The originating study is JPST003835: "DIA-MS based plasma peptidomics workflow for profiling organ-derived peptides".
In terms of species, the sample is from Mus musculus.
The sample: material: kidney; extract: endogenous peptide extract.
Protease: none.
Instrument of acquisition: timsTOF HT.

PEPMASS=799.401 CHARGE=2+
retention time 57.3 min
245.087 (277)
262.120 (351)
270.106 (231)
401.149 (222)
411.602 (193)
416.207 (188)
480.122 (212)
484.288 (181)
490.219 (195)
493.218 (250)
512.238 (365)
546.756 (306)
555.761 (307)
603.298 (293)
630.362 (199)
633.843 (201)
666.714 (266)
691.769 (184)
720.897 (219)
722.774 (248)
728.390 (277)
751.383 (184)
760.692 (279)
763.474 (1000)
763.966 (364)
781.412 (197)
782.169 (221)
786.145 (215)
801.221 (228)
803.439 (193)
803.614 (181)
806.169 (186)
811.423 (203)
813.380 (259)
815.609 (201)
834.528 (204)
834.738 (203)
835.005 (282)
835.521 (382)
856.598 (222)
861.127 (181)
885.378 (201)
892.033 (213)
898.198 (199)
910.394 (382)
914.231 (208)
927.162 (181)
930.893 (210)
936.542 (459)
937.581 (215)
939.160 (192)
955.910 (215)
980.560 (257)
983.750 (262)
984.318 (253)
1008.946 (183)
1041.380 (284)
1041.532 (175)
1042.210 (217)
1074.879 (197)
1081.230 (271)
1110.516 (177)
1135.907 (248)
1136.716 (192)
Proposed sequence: DPGMPEPSVLSLLWG
ID confidence: fairly confident, 90%
Mods: none
Bonds covered: 5 of 14
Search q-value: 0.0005
Source protein: Mitochondrial import receptor subunit TOM7 homolog (Tomm7, Q9D173)
Protein's organism: Mus musculus
What each peak is:
245.087 (277) ?
262.120 (351) y2+
270.106 (231) b3+
401.149 (222) b4+
411.602 (193) ?
416.207 (188) ?
480.122 (212) ?
484.288 (181) ?
490.219 (195) ?
493.218 (250) ?
512.238 (365) ?
546.756 (306) ?
555.761 (307) ?
603.298 (293) ?
630.362 (199) ?
633.843 (201) ?
666.714 (266) ?
691.769 (184) ?
720.897 (219) ?
722.774 (248) ?
728.390 (277) ?
751.383 (184) ?
760.692 (279) ?
763.474 (1000) ?
763.966 (364) ?
781.412 (197) ?
782.169 (221) ?
786.145 (215) ?
801.221 (228) ?
803.439 (193) ?
803.614 (181) ?
806.169 (186) ?
811.423 (203) ?
813.380 (259) ?
815.609 (201) ?
834.528 (204) ?
834.738 (203) ?
835.005 (282) ?
835.521 (382) ?
856.598 (222) ?
861.127 (181) ?
885.378 (201) ?
892.033 (213) ?
898.198 (199) ?
910.394 (382) b9+
914.231 (208) ?
927.162 (181) ?
930.893 (210) ?
936.542 (459) ?
937.581 (215) ?
939.160 (192) ?
955.910 (215) ?
980.560 (257) ?
983.750 (262) ?
984.318 (253) ?
1008.946 (183) ?
1041.380 (284) ?
1041.532 (175) ?
1042.210 (217) ?
1074.879 (197) ?
1081.230 (271) ?
1110.516 (177) b11+
1135.907 (248) ?
1136.716 (192) ?